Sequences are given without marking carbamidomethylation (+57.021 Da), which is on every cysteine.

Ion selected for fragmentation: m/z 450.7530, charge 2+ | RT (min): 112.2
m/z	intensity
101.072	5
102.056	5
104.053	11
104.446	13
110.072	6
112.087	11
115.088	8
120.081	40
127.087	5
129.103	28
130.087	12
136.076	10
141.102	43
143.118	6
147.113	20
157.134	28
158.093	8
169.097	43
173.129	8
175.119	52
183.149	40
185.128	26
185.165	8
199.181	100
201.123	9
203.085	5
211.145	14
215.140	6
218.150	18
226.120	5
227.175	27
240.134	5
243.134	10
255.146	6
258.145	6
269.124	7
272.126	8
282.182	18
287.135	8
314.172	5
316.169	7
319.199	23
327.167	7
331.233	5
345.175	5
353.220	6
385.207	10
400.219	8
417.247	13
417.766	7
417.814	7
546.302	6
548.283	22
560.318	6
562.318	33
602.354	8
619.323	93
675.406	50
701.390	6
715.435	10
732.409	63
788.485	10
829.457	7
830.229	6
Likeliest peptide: APLAMLER
Probability correct: 99%
Runners-up: n/a
Calculated mass: 899.4899 Da; Mass error: +1.7 ppm; Matched intensity: 38%; Bonds covered: 6 of 7; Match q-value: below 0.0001; Observed mass: 899.491 Da; Order not shown by the fragments: L6-E7
Matched peaks:
| m/z | ion |
|---|---|
| 102.056 | immonium E |
| 104.053 | immonium M |
| 112.087 | immonium R-NH3 |
| 141.102 | a2 |
| 158.093 | y1-NH3 |
| 169.097 | b2 |
| 175.119 | y1 |
| 282.182 | b3 |
| 287.135 | y2-NH3 |
| 316.169 | int(LAM) |
| 353.220 | b4 |
| 400.219 | y3-NH3 |
| 417.247 | y3 |
| 548.283 | y4 |
| 619.323 | y5 |
| 732.409 | y6 |
| 829.457 | y7 |
Looks chimeric with: LLLGSVTAK, 2+, precursor 451.29. Ions: y1 147.113, y2 218.150, b2 227.175, y3 319.199, y6 562.318, y7 675.406, y8 788.485

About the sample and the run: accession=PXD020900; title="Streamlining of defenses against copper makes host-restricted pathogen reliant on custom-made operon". Derived from Bordetella bronchiseptica. Sample details: material: cells; medium: Stainer-Scholte medium. Protease used: trypsin. Instrument used: Q Exactive.